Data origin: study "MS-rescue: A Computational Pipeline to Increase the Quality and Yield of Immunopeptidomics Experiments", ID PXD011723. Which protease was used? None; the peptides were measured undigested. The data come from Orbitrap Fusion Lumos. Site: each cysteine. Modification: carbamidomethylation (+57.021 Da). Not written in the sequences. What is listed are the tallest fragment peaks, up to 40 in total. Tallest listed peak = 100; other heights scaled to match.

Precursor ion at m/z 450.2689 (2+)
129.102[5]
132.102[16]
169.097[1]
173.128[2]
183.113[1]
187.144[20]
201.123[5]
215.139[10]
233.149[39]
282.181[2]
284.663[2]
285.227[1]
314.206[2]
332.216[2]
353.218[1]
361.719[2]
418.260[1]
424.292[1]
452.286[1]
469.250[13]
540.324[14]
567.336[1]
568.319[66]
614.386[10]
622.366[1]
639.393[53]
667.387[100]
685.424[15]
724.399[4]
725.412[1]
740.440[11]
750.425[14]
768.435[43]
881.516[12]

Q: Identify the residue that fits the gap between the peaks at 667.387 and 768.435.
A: Gap 101.048: threonine (T), residue mass 101.048.

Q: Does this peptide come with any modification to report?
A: No.

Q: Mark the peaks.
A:
y1 132.102
y2 233.149
y3 332.216
b5 469.250
b6 568.319
b6^2+ 284.663
b7 667.387
b8 768.435
y2-H2O 215.139
y3-H2O 314.206
y8-H2O 725.412
b8-H2O 750.425
a6 540.324
a7 639.393
a8 740.440
int VT-CO 173.128
int VT-H2O 183.113
int VT 201.123

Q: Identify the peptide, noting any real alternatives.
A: RPSGAVVTL (very high, 99%)

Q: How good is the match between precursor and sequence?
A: The computed m/z is 450.2691; the error is therefore -0.4 ppm.

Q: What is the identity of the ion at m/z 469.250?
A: m/z 469.250 is labelled b5, which refers to the first 5 residues (RPSGA), charge 1+.

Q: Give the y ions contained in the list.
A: y1, y2 and y3.

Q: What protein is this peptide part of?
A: Nitric oxide synthase-interacting protein (NOSIP, Q9Y314), residues 240 to 248.